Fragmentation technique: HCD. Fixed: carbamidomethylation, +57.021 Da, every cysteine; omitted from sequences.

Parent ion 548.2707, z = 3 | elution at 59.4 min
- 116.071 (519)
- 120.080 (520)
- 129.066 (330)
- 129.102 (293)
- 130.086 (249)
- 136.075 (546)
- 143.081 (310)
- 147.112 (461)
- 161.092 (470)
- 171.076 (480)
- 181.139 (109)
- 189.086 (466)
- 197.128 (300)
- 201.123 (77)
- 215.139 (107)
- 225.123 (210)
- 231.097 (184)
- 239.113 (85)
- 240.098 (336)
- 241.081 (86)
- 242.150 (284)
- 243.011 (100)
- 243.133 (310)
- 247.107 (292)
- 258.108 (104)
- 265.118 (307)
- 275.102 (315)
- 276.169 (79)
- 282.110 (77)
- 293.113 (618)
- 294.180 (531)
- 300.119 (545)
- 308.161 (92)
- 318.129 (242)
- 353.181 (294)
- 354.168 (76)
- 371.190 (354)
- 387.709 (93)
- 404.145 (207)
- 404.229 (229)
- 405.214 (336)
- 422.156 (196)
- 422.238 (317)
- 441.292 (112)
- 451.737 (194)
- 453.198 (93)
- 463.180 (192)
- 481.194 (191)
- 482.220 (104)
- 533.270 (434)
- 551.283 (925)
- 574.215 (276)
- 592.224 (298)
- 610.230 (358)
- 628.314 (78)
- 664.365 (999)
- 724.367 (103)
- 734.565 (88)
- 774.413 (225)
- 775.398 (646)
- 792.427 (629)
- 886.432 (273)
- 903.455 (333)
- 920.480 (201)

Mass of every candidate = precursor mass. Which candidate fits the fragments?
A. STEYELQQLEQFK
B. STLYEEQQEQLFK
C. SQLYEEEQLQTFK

(A)
Matched b and y ions stand at 11 for A, 6 for B and 2 for C.

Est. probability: 99%
Labelled peaks: imm(F) at 120.080, y1-H2O at 129.102, y1-NH3 at 130.086, imm(Y) at 136.075, y1 at 147.112, a2 at 161.092, b2-H2O at 171.076, b2 at 189.086, EL-CO internal at 215.139, EL-H2O internal at 225.123, TE internal at 231.097, EQ-H2O internal at 240.098, LQ internal at 242.150, EL internal at 243.133, EQ internal at 258.108, EY-CO internal at 265.118, EY-H2O internal at 275.102, y2-H2O at 276.169, EY internal at 293.113, y2 at 294.180, b3-H2O at 300.119, b3 at 318.129, ELQ-H2O internal at 353.181, ELQ internal at 371.190, y6-H2O++ at 387.709, EYE-H2O internal at 404.145, y3-H2O at 404.229, y3-NH3 at 405.214, EYE internal at 422.156, y3 at 422.238, y7-H2O++ at 451.737, a4 at 453.198, b4-H2O at 463.180, b4 at 481.194, y4-H2O at 533.270, y4 at 551.283, b5-H2O at 592.224, b5 at 610.230, y5 at 664.365, y6-H2O at 774.413, y6-NH3 at 775.398, y6 at 792.427, y7-NH3 at 903.455, y7 at 920.480